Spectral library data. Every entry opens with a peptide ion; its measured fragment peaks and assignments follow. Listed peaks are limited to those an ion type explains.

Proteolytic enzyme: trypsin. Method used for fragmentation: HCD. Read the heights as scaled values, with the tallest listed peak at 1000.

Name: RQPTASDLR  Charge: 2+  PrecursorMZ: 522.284
101.071  23 Q immonium
112.087  47 R-NH3 immonium
157.109  114 y1-H2O
158.092  62 y1-NH3
175.119  254 y1
226.119  27 internal-QP
268.141  55 b2-NH3
271.176  59 y2-NH3
285.167  46 b2
288.203  1000 y2
380.203  21 y7 2+
435.229  20 b8 2+
472.205  21 internal-PTASD
513.771  111 parent-NH3 2+
554.306  26 b5
641.337  36 b6
738.355  20 b7-H2O
739.338  141 b7-NH3
756.364  894 b7
759.400  137 y7
869.446  47 b8
870.436  28 y8-NH3
887.460  65 y8
Probability correct: 0.99

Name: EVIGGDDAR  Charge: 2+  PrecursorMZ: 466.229
175.119  132 y1
201.124  1000 a2
211.107  113 b2-H2O
229.118  142 b2
246.157  615 y2
361.184  95 y3
533.232  184 y5
590.254  964 y6
703.338  711 y7
Probability correct: 0.99

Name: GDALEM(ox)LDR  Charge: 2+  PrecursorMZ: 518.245
290.142  151 y2
396.700  76 y6 2+
403.231  238 y3
486.268  334 y4-CH4SO
550.266  353 y4
615.310  1000 y5-CH4SO
661.297  135 y5-H2O
679.308  834 y5
728.395  426 y6-CH4SO
792.394  255 y6
799.432  234 y7-CH4SO
863.430  104 y7
Probability correct: 0.99